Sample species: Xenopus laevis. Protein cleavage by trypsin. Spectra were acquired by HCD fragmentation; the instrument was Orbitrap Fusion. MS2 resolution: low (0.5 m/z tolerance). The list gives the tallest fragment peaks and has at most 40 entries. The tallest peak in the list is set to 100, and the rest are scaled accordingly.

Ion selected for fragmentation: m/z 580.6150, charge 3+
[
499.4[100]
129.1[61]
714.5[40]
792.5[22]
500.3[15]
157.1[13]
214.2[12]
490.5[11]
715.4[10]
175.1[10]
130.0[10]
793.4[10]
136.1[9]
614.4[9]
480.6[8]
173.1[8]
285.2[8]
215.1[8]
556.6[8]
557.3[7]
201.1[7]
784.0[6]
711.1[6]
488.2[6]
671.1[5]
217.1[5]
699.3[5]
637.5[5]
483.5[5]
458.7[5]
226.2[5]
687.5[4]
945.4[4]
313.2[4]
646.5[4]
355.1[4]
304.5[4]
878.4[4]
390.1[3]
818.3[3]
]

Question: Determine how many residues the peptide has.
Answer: Its length is 15 residues.

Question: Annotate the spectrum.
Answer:
m/z 499.4: y7(2+)
m/z 129.1: a2
m/z 714.5: y11(2+)
m/z 792.5: y13(2+)
m/z 157.1: b2 or y1-H2O
m/z 214.2: b3
m/z 490.5: y7-H2O(2+)
m/z 175.1: y1
m/z 136.1: immonium Y
m/z 614.4: y9(2+)
m/z 285.2: a4
m/z 671.1: y10(2+)

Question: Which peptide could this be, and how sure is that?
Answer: GVGVSLDDPYENYRR (very high)

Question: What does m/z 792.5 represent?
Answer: mz=792.5; ion=y13(2+); description=the last 13 residues (GVSLDDPYENYRR), charge 2+

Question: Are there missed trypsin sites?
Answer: 1 found, after R14.

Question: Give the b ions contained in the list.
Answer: b3.

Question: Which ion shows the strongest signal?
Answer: m/z 499.4 is labelled y7(2+), which refers to the last 7 residues (PYENYRR), charge 2+.